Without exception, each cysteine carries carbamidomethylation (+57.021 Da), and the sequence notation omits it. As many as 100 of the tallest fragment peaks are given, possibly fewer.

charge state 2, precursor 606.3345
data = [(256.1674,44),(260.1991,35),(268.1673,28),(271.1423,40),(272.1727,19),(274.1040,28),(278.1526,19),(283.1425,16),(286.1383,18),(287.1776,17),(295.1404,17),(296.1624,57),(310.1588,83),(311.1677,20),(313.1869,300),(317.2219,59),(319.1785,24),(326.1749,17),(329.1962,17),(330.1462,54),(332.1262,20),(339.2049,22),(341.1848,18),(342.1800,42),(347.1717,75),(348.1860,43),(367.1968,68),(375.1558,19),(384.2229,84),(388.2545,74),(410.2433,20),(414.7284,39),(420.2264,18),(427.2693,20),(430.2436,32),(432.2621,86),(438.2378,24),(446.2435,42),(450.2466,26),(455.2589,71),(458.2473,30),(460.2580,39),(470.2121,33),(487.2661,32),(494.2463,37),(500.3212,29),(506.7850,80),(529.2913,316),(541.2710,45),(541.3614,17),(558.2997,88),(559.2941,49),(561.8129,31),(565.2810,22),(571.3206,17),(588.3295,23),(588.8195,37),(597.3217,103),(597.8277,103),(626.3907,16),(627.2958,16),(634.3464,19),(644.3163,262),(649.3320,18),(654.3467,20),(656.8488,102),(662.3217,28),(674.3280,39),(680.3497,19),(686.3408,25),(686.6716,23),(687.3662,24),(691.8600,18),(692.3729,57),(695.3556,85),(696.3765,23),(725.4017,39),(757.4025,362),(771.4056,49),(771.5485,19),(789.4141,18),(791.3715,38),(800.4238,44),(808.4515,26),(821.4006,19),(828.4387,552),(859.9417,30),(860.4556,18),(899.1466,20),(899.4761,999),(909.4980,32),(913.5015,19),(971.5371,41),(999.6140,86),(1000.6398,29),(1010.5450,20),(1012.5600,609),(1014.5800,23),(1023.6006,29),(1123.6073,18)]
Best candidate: AQIAALDK[Biotin]R (prob. 90%)
Molecular formula: C52H90N16O15S; Theoretical neutral mass: 1210.6492 Da; Precursor mass error: +4.3 ppm; Intensity explained: 61%; Bond coverage: 6 of 8; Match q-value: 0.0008
Ions assigned:
529.2913: y2
644.3163: y3
757.4025: y4
828.4387: y5
414.7284: y5^2
899.4761: y6
450.2466: y6^2
1012.5600: y7
506.7850: y7^2
313.1869: b3
384.2229: b4
455.2589: b5
627.2958: y3-NH3
561.8129: y8-H2O^2
296.1624: b3-NH3
367.1968: b4-NH3
438.2378: b5-NH3
427.2693: a5
597.3217: p-H2O^2
256.1674: int. IAA
597.8277: p-H2O^2 iso1

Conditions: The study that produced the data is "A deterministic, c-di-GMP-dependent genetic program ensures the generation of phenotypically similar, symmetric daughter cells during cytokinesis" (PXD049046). Sample source (organism): Myxococcus xanthus. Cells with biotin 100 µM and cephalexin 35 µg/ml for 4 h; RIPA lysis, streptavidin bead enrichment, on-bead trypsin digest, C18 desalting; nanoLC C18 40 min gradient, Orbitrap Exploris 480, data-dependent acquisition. Enzyme: trypsin. The instrument was Orbitrap Exploris 480, and the fragmentation method was HCD.